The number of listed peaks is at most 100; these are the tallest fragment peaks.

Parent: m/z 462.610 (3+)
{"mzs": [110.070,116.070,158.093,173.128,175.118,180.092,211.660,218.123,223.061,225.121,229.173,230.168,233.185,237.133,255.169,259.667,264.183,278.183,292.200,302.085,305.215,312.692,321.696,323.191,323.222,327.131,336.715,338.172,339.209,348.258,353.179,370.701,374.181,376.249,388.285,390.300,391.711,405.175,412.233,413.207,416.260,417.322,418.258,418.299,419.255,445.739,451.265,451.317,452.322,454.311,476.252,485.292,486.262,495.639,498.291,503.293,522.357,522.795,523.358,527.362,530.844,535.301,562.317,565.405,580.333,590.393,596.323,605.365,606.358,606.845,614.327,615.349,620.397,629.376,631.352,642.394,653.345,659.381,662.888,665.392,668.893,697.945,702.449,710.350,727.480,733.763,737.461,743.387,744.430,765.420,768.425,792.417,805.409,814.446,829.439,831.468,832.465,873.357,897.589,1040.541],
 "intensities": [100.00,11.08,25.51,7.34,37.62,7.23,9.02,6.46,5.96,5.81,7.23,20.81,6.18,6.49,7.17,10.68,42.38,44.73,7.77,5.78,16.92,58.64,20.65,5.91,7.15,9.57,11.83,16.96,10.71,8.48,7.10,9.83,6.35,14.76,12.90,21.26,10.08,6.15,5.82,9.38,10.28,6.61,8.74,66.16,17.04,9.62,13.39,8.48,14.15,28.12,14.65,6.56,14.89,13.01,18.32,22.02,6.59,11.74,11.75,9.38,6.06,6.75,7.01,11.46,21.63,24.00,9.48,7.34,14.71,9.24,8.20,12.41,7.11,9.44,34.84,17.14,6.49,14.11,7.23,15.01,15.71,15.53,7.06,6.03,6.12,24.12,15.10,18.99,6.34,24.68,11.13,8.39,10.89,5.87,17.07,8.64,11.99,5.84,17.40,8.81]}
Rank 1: [+304.2071]-LHSLQSQLR (prob. 0.99)
Monoisotopic mass: 1384.8111 Da; Cleavages seen: 7 of 8; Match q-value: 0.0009; Order not shown by the fragments: Q7-L8
Fragment matches: 110.070 is immonium H, 158.093 is y1-17, 175.118 is y1, 278.183 is b2(2+), 305.215 is cleaved tag, 312.692 is b3-18(2+), 321.696 is b3(2+), 390.300 is a1, 416.260 is y3, 418.299 is b1, 476.252 is y8-17(2+), 485.292 is y4-18, 486.262 is y4-17, 503.293 is y4, 527.362 is a2, 606.358 is b8(2+), 614.327 is y5-17, 631.352 is y5, 642.394 is b3, 737.461 is b4-18, 744.430 is y6, 814.446 is y7-17, 831.468 is y7

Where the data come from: Sample: Homo sapiens. Sample conditions: run type: fraction series; material: spinal cord tissue; extract: high-pH reversed-phase peptide fraction; fraction: 05. The peptides come from proteins digested with trypsin. For these measurements the instrument was Orbitrap Astral and fragmentation was done by HCD.